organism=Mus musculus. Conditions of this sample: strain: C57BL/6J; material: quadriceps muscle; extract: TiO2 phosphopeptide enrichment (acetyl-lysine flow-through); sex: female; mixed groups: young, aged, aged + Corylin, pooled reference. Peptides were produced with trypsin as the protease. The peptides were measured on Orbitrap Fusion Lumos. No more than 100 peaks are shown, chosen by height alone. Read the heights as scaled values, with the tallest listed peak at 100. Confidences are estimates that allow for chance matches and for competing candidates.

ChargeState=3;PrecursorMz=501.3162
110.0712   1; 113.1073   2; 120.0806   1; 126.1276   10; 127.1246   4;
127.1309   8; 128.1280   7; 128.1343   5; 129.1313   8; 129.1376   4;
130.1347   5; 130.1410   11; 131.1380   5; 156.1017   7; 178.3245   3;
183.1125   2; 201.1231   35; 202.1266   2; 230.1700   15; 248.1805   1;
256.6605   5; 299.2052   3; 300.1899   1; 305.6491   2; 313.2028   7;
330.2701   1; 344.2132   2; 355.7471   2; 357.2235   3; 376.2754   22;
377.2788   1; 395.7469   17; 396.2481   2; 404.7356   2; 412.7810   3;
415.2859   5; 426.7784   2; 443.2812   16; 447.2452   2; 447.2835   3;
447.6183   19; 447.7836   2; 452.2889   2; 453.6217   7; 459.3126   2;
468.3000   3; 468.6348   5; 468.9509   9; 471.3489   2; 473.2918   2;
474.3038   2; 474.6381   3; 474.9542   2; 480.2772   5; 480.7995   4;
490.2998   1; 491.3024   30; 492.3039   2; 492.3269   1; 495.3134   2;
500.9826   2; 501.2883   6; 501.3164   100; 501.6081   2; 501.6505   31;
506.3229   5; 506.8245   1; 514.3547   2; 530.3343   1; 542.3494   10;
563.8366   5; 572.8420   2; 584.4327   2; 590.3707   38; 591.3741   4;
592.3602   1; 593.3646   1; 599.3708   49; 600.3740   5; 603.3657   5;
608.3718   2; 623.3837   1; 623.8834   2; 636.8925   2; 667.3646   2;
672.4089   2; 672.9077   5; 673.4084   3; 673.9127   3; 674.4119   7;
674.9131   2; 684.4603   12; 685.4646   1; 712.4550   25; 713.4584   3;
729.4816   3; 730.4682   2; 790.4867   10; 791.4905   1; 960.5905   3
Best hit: (tmt)-GGVVGIK(lac)VDK(tmt)
Probability: 75%
Other possibilities: none
Measured neutral mass: 1500.927 Da
Peak assignments: 501.32 p^3; 599.37 b(5); 590.37 y(3); 501.65 p^3 isotope; 491.30 y(2); 712.46 b(6); 376.28 y(1); 395.75 y(4)^2; 443.28 b(3); 230.17 cleaved tag; 684.46 a(6); 130.14 reporter; 126.13 reporter; 790.49 y(4); 542.35 b(4); 127.13 reporter; 129.13 reporter; 128.13 reporter; 415.29 a(3); 128.13 reporter; 563.84 b(9)^2; 131.14 reporter; 506.32 b(8)^2; 600.37 b(5) isotope; 130.13 reporter; 129.14 reporter; 480.80 y(6)^2; 127.12 reporter; 591.37 y(3) isotope; 713.46 b(6) isotope; 960.59 y(6); 344.21 b(2); 396.25 y(4)^2 isotope; 495.31 p-H2O^3; 492.30 y(2) isotope; 473.29 y(2)-H2O; 452.29 y(5)^2; 514.35 a(4); 377.28 y(1) isotope; 791.49 y(4) isotope; 530.33 y(7)^2; 685.46 a(6) isotope; 300.19 internal-K(lac)V; 506.82 b(8)^2 isotope